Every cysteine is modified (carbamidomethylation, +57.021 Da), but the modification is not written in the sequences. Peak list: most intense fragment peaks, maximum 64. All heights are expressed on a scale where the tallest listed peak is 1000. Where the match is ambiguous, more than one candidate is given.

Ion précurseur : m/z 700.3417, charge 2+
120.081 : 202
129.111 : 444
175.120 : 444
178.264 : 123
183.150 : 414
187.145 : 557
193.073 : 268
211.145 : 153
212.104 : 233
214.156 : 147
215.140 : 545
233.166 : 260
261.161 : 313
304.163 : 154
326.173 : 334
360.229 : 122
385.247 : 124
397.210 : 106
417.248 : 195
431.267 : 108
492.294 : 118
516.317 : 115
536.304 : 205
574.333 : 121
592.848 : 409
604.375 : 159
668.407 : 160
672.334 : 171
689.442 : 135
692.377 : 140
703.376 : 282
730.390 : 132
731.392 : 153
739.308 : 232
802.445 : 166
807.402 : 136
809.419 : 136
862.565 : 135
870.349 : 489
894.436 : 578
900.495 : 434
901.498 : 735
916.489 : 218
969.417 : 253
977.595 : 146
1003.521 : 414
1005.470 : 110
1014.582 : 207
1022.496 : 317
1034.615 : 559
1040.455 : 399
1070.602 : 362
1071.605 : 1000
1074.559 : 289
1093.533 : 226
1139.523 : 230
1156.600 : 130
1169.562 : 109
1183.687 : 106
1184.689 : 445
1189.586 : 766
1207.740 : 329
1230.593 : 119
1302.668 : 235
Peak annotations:
mz,ion
175.120,y1
739.308,y6
870.349,y7
969.417,y8
1040.455,y9
1139.523,y10
261.161,b2
360.229,b3
431.267,b4
233.166,a2
120.081,imm. F
Likeliest peptide: FLVAVMSSETCR [99%]
Molecular formula: C59H98N16O19S2 | Monoisotopic mass: 1398.6636 Da | Error: +3.8 ppm | Matched intensity: 17% | Backbone bonds with an ion: 6 of 11 | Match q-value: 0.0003 | Source protein: Uncharacterized protein (NXC12_PC00129, A0AAN1BK64) | Protein's organism: Rhizobium etli | Residues whose order the peaks leave open: F1-L2, S7-C11
Likely also present: GTAFQSDAEGIFR [z=2] - y4 492.294, y6 692.377, y7 807.402, y8 894.436, y9 1022.496, y10 1169.562

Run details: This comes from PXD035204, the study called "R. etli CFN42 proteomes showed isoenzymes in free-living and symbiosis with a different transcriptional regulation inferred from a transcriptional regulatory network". Species sampled: Rhizobium etli CFN 42. Conditions of this sample: strain: CFN42; material: bacteroids from root nodules; setting: symbiosis with Phaseolus vulgaris; time: 18 days post-inoculation. Peptides were generated by digestion with trypsin. For these measurements the instrument was LTQ and fragmentation was done by HCD.